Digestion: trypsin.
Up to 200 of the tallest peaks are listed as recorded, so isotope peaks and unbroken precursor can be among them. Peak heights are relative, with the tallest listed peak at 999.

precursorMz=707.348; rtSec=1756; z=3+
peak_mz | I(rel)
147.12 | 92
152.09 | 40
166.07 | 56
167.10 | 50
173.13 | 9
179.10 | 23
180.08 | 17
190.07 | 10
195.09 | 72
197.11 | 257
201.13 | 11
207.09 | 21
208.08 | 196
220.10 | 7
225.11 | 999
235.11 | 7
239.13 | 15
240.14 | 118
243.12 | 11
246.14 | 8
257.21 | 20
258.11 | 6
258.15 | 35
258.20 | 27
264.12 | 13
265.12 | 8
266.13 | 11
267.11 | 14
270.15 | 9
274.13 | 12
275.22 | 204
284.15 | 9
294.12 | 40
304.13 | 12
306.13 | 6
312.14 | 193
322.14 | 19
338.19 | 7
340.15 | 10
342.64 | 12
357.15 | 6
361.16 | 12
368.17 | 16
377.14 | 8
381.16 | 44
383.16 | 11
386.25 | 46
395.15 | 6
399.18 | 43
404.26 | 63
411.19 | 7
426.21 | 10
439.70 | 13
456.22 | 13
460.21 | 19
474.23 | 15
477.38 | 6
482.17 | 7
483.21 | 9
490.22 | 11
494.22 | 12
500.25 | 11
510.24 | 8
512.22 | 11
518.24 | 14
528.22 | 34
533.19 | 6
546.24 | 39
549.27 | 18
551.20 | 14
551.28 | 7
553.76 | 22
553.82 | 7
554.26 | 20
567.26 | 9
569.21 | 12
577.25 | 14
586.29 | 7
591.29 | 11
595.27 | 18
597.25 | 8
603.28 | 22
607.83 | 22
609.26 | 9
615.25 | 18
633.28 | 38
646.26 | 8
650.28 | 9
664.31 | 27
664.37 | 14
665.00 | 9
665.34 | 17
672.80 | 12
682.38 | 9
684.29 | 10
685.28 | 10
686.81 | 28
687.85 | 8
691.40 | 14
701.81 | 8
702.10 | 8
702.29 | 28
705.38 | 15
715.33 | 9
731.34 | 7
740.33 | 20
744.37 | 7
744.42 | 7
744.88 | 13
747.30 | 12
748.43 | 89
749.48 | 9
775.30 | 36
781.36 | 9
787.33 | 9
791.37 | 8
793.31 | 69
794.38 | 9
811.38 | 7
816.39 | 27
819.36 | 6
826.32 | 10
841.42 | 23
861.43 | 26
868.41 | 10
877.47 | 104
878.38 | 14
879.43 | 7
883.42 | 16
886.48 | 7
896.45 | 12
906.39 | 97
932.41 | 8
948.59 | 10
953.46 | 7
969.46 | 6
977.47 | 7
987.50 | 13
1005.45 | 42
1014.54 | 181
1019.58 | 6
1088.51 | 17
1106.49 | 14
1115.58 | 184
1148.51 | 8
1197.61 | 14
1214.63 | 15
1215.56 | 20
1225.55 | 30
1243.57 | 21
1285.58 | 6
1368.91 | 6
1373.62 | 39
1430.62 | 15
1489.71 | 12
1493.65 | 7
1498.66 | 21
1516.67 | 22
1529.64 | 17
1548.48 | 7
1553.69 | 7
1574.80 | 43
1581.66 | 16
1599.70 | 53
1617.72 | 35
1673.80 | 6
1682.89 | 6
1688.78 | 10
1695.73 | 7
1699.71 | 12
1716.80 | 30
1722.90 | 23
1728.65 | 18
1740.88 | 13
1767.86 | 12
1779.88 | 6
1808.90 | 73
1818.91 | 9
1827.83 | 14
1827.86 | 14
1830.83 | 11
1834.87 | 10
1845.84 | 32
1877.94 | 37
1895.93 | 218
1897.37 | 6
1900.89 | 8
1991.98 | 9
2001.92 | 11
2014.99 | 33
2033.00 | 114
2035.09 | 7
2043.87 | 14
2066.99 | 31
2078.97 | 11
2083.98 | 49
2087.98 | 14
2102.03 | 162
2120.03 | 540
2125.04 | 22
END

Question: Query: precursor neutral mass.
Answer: 2119.022 Da. Working: subtract the proton mass 1.00728 from the m/z, then multiply by 3.

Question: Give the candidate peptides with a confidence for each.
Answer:
- SHSSFSC(cam)LVTHEGSTVEKK, 99%

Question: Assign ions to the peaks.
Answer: 147.12: y1 | 173.13: internal VT-CO | 197.11: a2 | 201.13: internal VT | 207.09: b2-H2O | 225.11: b2 | 235.11: internal SF | 240.14: internal EK-H2O | 257.21: y2-H2O | 258.15: internal EK | 267.11: internal HE | 274.13: internal C(cam)L | 275.22: y2 | 284.15: a3 | 294.12: b3-H2O | 304.13: internal SSF-H2O | 312.14: b3 | 322.14: internal SSF | 338.19: internal VTH | 361.16: internal SC(cam)L | 368.17: internal THE | 377.14: internal FSC(cam)-H2O | 381.16: b4-H2O | 386.25: y3-H2O | 395.15: internal FSC(cam) | 399.18: b4 | 404.26: y3 | 494.22: b9-H2O²⁺ | 518.24: a5 | 528.22: b5-H2O | 546.24: b5 | 553.76: b10²⁺ | 554.26: b10²⁺+i | 607.83: y11²⁺ | 615.25: b6-H2O | 633.28: b6 | 664.37: y12²⁺ | 686.81: b12²⁺ | 691.40: y6 | 715.33: b13²⁺ | 744.37: y13²⁺ | 744.88: y13²⁺+i | 748.43: y7 | 775.30: b7-H2O | 793.31: b7 | 861.43: y15²⁺ | 877.47: y8 | 896.45: y16-NH3²⁺ | 906.39: b8 | 977.47: a9 | 987.50: b18²⁺ | 1005.45: b9 | 1014.54: y9 | 1088.51: b10-H2O | 1106.49: b10 | 1115.58: y10 | 1197.61: y11-NH3 | 1214.63: y11 | 1215.56: a11 | 1225.55: b11-H2O | 1243.57: b11 | 1498.66: b14-H2O | 1516.67: b14 | 1574.80: y14 | 1599.70: b15-H2O | 1617.72: b15 | 1688.78: a16 | 1716.80: b16 | 1808.90: y16 | 1827.83: b17-H2O | 1845.84: b17 | 1877.94: y17-H2O | 1895.93: y17 | 2014.99: y18-H2O | 2033.00: y18 | 2120.03: p